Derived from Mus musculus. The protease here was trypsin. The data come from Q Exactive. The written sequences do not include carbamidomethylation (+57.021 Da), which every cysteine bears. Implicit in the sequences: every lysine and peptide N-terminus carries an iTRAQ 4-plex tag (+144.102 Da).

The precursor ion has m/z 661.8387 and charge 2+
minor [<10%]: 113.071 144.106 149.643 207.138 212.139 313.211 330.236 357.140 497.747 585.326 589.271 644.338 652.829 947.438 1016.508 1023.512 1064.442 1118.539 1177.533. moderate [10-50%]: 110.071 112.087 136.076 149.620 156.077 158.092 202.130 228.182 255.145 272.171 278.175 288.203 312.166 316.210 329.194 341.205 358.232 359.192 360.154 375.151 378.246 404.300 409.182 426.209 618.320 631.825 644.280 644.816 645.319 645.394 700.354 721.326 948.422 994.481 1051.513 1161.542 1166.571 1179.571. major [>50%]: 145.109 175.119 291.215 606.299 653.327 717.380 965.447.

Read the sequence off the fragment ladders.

Converting the precursor at m/z 661.8387 (2+) to neutral mass gives 1321.663 Da.

From the C-terminus, the y series, with water plus one proton (19.018) as its origin:
y1 175.119: +156.101 = R
y2 272.171: +97.052 = P
y3 329.194: +57.023 = G
y5 606.299: +277.105 = a gap that fits N + Y (order open)
y6 721.326: +115.027 = D
y8 965.447: +244.121 = a gap that fits F + P, or L/I + M (order open)
Whole peptide (MH+) minus the last y ion: 357.22 = a gap that fits G + R, or N + V, after taking off the terminal +144.10 (order open)

b ladder (N-terminus first), start = proton (1.007):
b1 202.130: +201.123 = G with the terminal +144.10
b2 358.232: +156.102 = R
b ion 717.380: +359.148 = a gap of unknown composition
b ion 994.481: +277.101 = a gap that fits N + Y (order open)
b ion 1051.513: +57.032 = G
Subtract the last b ion from the whole peptide (MH+, less water): 253.15 = a gap that fits P + R (order open)

From these steps alone: GR[244.121 Da]D[277.101 Da]GPR.

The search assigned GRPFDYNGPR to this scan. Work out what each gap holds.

244.121 = PF (calculated 244.121)
277.101 = YN (calculated 277.106)
Total: 1321.665 Da calculated, 1321.663 Da from the precursor.

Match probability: 99%
Peaks accounted for:
y5 606.30
y8 965.45
b5 717.38
precursor-17^2+ 653.33
whole tag 145.11
y1 175.12
b2 358.23
b5-17 700.35
b2-17 341.21
y2-17 255.15
b5^2+ 359.19
y3-17 312.17
y3 329.19
y1-17 158.09
imm R-17 112.09
imm Y 136.08
y4-17 426.21
internal PFD 360.15
y8-17 948.42
y2 272.17
b8 1051.51
y6 721.33
b1 202.13
b7 994.48
b7^2+ 497.75
a2 330.24
b4-17 585.33
precursor-18^2+ 652.83
a8 1023.51
y5-17 589.27
y8-18 947.44